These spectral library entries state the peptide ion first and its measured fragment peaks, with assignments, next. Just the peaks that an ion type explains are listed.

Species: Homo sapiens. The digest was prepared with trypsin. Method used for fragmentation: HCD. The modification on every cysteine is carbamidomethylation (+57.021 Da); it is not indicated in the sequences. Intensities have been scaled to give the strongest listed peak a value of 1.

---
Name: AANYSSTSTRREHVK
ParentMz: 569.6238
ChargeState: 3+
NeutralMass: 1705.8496
Mz: [129.102,130.087,136.076,143.082,147.113,186.088,250.119,257.124,278.114,383.241,484.252,522.264,545.949,548.801,557.308,563.951,592.317,600.828,635.339,635.832,644.342,716.864,717.364,725.874,773.893,774.383,782.895,809.902,818.415]
i: [0.054,0.034,0.048,0.180,0.034,0.034,0.106,0.134,0.015,0.028,0.025,0.038,0.027,0.014,0.013,0.040,0.037,0.171,0.039,0.083,0.702,0.027,0.093,0.591,0.073,0.355,1.000,0.196,0.251]
ann: ["y1-H2O","y1-NH3","imm Y","b2","y1","internal AN","internal NY-CO","b3","internal NY","y3","y12^3","y13^3","y14^3","y9-NH3^2","y9^2","prec-NH3^3","y10-NH3^2","y10^2","y11-H2O^2","y11-NH3^2","y11^2","y12-H2O^2","y12-NH3^2","y12^2","y13-H2O^2","y13-NH3^2","y13^2","y14-NH3^2","y14^2"]
Assignment confidence: 99%